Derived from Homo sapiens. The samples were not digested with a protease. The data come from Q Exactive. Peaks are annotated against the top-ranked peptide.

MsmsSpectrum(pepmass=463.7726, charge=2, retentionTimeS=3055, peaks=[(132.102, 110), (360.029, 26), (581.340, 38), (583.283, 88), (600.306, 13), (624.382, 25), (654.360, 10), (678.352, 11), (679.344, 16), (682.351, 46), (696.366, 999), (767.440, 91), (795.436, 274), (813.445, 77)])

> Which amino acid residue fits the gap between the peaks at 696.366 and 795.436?
Taking the difference yields 99.070, in agreement with valine (V), residue mass 99.068.

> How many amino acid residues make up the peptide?
The peptide is 8 residues long.

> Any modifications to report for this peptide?
No, none to report.

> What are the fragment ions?
132.102 y1, 581.340 b5, 583.283 internal-PRVDD, 678.352 b6-H2O, 679.344 b6-NH3, 682.351 internal-PRVDDV, 696.366 b6, 767.440 a7, 795.436 b7, 813.445 y7

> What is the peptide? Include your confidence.
LPRVDDVL (high)